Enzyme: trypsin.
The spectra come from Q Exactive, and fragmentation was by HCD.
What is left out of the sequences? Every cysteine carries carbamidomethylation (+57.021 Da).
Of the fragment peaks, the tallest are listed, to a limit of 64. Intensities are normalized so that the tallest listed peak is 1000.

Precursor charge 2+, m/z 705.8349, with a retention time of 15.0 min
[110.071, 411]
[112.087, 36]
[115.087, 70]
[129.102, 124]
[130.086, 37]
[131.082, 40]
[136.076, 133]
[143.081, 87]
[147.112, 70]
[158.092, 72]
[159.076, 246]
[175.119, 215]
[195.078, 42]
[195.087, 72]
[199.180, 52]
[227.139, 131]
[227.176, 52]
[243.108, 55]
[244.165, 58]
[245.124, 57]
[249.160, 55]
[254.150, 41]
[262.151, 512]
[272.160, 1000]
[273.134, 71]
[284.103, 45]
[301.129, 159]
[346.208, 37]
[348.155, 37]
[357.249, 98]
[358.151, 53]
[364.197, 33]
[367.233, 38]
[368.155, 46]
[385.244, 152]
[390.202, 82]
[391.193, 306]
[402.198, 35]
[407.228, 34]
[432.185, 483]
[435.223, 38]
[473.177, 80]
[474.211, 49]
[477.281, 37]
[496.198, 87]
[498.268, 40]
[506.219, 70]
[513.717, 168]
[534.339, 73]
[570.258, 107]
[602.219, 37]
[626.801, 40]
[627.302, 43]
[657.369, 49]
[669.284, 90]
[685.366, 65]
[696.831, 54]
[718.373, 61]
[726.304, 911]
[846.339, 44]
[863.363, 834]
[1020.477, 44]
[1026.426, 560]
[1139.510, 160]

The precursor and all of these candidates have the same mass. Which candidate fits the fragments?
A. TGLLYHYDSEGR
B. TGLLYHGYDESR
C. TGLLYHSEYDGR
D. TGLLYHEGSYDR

B = TGLLYHGYDESR.

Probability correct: 99%
Labelled peaks: [(110.071, "imm(H)"), (112.087, "imm(R-17)"), (131.082, "a2"), (136.076, "imm(Y)"), (158.092, "y1-17"), (159.076, "b2"), (175.119, "y1"), (195.087, "internal HG"), (199.180, "internal LL-28"), (227.176, "internal LL"), (244.165, "a3"), (245.124, "y2-17"), (254.150, "b3-18"), (262.151, "y2"), (272.160, "b3"), (273.134, "internal YH-28"), (301.129, "internal YH"), (357.249, "a4"), (358.151, "internal YHG"), (367.233, "b4-18"), (385.244, "b4"), (391.193, "y3"), (432.185, "y7^2"), (473.177, "internal HGYD"), (506.219, "y4"), (513.717, "y8^2"), (570.258, "y9^2"), (626.801, "y10^2"), (627.302, "y10^2 iso1"), (657.369, "a6"), (669.284, "y5"), (685.366, "b6"), (696.831, "p-18^2"), (726.304, "y6"), (846.339, "y7-17"), (863.363, "y7"), (1020.477, "b9"), (1026.426, "y8"), (1139.510, "y9")]